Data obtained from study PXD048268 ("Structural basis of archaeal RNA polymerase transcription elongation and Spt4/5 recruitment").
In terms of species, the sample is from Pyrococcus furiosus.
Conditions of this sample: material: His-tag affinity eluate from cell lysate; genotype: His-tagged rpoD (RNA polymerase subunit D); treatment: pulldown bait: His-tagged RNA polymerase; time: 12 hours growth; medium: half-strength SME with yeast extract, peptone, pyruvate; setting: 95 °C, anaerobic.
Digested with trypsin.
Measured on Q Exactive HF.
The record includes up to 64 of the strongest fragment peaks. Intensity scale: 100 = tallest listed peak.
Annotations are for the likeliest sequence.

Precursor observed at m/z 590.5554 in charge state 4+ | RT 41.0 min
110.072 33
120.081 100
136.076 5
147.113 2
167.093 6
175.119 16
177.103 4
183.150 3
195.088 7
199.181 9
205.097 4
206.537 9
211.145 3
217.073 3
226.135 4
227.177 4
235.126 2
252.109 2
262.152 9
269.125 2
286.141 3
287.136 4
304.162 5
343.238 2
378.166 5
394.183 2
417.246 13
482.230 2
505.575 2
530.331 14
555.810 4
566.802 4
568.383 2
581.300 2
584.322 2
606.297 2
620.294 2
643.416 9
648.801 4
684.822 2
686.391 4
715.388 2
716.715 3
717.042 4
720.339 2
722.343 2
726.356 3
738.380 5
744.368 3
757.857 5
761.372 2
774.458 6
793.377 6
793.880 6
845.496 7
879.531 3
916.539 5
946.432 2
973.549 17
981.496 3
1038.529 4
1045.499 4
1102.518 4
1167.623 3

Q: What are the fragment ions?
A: 120.08 Imm-F, 110.07 Imm-H, 973.55 y9, 175.12 y1, 530.33 y4, 417.25 y3, 199.18 LL-CO internal, 643.42 y5, 195.09 GH internal, 845.50 y7, 167.09 GH-CO internal, 793.88 b15++ iso1, 793.38 b15++, 774.46 y6, 757.86 b14++, 304.16 y2, 916.54 y8, 227.18 LL internal, 205.10 b2, 287.14 y2-NH3, 177.10 a2, 555.81 y10++, 1167.62 y11, 722.34 b13++, 584.32 y11++, 684.82 b12-H2O++, 252.11 GHG internal, 505.58 b14+++

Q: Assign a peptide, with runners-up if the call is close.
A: FGEM[Oxidation]ERDVLVGHGAAMLLIER - very strong

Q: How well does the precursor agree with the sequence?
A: The mass error is +4.3 ppm, as the calculated m/z is 590.5529.